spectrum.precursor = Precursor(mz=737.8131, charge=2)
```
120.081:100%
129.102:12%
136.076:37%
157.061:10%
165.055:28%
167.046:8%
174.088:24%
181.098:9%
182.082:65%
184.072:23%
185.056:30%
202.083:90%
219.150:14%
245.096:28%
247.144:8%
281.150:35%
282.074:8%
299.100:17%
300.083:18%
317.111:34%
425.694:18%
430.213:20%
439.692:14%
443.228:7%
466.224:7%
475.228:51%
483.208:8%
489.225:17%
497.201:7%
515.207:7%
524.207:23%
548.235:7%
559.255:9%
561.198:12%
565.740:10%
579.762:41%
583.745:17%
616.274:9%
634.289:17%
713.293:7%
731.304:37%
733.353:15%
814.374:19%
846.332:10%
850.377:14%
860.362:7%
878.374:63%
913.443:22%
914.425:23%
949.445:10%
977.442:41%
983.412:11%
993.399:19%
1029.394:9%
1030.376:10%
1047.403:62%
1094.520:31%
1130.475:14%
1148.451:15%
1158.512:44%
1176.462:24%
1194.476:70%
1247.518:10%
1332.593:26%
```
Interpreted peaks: 120.081 [imm. F], 136.076 [imm. Y], 174.088 [a2], 182.082 [y1], 184.072 [b2-H2O], 185.056 [b2-NH3], 202.083 [b2], 219.150 [int(FV-CO)], 245.096 [int(PM[Oxidation])], 247.144 [int(FV)], 281.150 [y2], 299.100 [b3-H2O], 300.083 [b3-NH3], 317.111 [b3], 430.213 [int(PM[Oxidation]GK)], 497.201 [b5-CH4SO], 515.207 [b10-H2O++], 524.207 [b10++], 559.255 [int(PM[Oxidation]GKE)], 561.198 [b5], 579.762 [y10++], 616.274 [int(PM[Oxidation]GKEG)], 914.425 [y8], 983.412 [b10-CH4SO], 1029.394 [b10-H2O], 1030.376 [b10-NH3], 1047.403 [b10], 1094.520 [y10-CH4SO], 1130.475 [b11-CH4SO], 1158.512 [y10], 1176.462 [b11-H2O], 1194.476 [b11]
Match: NSDPM[Oxidation]GKEGDFVY
Estimated probability: 0.99
Competing matches: none
PTMs: oxidation on M5
Chemical formula: C63H91N15O24S
Monoisotopic mass: 1473.6082 Da
Bonds covered: 6 of 12
From protein: SAM and SH3 domain-containing protein 1 (SASH1, O94885)
Measured neutral mass: 1473.612 Da

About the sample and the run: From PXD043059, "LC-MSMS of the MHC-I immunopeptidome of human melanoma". Taxon: Homo sapiens. Recorded for this sample: extract: MHC class I immunoprecipitated peptides. The analysis was done without digesting the sample with a protease. For these measurements the instrument was orbitrap.